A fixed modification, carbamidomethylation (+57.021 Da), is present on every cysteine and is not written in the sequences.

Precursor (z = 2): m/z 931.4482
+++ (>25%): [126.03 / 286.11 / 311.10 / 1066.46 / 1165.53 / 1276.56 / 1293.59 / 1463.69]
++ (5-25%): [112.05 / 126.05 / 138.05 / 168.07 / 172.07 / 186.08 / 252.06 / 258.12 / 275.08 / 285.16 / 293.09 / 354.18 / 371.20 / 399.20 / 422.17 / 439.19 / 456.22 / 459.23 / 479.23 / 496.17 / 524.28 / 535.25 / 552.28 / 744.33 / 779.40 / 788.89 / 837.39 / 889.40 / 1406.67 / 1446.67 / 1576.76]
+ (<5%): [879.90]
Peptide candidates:
- NGNIGIQVNDNMICATK (0.99)
PTMs: only the fixed ones
Chemical formula: C75H128N24O27S2
Theoretical neutral mass: 1860.8822 Da
Intensity explained: 65%
Bonds covered: 9 of 16
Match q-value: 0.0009
Ions assigned:
479.23  y4
837.39  y7 +NMI
1066.46  y9 +ND
1165.53  y10 +V
1293.59  y11 +Q
1406.67  y12 +I
1463.69  y13 +G
788.89  y14++ +I
172.07  b2 +NG
286.11  b3 +N
399.20  b4 +I
456.22  b5 +G
1276.56  y11-NH3
1446.67  y13-NH3
439.19  b5-NH3
552.28  b6-NH3
779.40  b8-NH3
258.12  a3
371.20  a4
285.16  int GNI

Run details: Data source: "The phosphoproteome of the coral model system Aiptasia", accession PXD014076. The specimen is from Exaiptasia diaphana. The peptides result from digestion with trypsin. Multiply charged fragments may be listed at their singly charged m/z, since the data were charge-deconvoluted.